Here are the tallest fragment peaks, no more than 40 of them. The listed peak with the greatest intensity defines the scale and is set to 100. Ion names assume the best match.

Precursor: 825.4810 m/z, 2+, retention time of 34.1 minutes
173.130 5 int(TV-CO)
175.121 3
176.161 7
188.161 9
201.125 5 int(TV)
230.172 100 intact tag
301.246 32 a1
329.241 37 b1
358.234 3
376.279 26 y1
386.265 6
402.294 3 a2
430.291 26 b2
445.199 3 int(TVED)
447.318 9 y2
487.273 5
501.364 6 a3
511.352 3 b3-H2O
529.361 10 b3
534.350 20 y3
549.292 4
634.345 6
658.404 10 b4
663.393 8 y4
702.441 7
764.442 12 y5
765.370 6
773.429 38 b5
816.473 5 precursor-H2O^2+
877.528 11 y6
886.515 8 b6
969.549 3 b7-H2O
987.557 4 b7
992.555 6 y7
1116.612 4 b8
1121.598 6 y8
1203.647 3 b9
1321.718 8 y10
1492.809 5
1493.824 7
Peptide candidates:
#1 [TMT6plex]-VTVEDITESAK[TMT6plex]: secure, 99%
PTMs: a TMT 6/10/11-plex tag on the N-terminus and a TMT 6/10/11-plex tag on K11 | Molecular formula: C66[13C]8H126N14[15N]2O25 | Monoisotopic mass: 1648.9289 Da | Error: +11.2 ppm | Share of listed intensity explained: 86% | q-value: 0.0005 | Precursor neutral mass: 1648.947 Da | Residues the ladder does not order: none

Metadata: Enzyme used for proteolysis: trypsin. How were the ions fragmented? By HCD.